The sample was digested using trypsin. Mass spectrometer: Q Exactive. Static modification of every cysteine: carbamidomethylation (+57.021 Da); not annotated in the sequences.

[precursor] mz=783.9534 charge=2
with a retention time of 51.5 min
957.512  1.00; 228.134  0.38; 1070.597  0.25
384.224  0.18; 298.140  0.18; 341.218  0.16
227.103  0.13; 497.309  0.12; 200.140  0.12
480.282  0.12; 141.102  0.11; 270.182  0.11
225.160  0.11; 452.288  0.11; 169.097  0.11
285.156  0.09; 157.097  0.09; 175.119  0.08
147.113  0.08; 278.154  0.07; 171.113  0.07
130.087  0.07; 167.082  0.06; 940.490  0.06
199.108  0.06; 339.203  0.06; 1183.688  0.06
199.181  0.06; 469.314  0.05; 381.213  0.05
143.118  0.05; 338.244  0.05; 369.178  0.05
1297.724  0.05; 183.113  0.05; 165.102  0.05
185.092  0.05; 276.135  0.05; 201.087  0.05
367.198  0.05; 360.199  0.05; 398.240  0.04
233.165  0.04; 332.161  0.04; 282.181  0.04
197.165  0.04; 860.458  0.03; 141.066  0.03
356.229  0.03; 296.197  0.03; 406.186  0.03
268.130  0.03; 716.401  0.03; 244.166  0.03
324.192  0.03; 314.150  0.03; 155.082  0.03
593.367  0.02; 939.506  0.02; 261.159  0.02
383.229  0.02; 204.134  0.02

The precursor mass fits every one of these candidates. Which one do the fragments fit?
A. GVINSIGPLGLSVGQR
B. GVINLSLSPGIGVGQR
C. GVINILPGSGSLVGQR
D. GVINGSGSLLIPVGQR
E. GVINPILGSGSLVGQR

Answer: C

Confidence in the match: 99%
Ion assignments:
- int PG, 155.082
- b2, 157.097
- y1, 175.119
- int IN-CO, 200.140
- int IN, 228.134
- b3, 270.182
- int VGQ, 285.156
- int INI, 341.218
- a4, 356.229
- y3, 360.199
- b4-NH3, 367.198
- b4, 384.224
- int LVGQ, 398.240
- a5, 469.314
- b5-NH3, 480.282
- b5, 497.309
- b6-NH3, 593.367
- y7, 716.401
- y9, 860.458
- y10-H2O, 939.506
- y10-NH3, 940.490
- y10, 957.512
- y11, 1070.597
- y12, 1183.688
- y13, 1297.724